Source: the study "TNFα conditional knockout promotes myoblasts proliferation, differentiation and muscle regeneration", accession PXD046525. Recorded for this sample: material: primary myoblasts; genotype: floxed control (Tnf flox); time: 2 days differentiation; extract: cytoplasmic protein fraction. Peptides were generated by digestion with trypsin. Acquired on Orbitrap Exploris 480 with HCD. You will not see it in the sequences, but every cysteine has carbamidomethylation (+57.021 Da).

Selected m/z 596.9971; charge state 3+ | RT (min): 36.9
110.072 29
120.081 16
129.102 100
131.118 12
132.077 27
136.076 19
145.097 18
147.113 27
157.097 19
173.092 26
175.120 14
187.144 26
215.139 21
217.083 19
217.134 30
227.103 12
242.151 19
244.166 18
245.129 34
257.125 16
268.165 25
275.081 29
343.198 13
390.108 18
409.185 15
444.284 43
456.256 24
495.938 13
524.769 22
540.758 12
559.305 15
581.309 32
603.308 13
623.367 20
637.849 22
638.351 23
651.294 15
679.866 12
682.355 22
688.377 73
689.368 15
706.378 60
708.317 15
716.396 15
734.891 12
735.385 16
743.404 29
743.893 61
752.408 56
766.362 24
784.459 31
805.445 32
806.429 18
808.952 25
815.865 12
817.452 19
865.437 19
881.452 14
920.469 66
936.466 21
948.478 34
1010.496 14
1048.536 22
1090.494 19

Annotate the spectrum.
* 147.113 = y1
* 806.429 = y8
* 1048.536 = y10
* 524.769 = y10 2+
* 581.309 = y11 2+
* 637.849 = y12 2+
* 688.377 = y13 2+
* 752.408 = y14 2+
* 808.952 = y15 2+
* 173.092 = b2
* 129.102 = y1-H2O
* 679.866 = y13-NH3 2+
* 743.404 = y14-H2O 2+
* 743.893 = y14-NH3 2+
* 268.165 = b3-H2O
* 145.097 = a2
* 242.151 = internal-AGI
* 343.198 = internal-TIQ
* 110.072 = imm(H)
* 638.351 = y12 2+ M+1

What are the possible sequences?
ATIQTLLNQSHHGAGIK
Chance of being right: 0.99
Probable co-eluting peptide: NCDVFDPVTK/2 at m/z 597.78, with b2 275.081, b3 390.108, y4 444.284, y6 706.378, y7 805.445, y8 920.469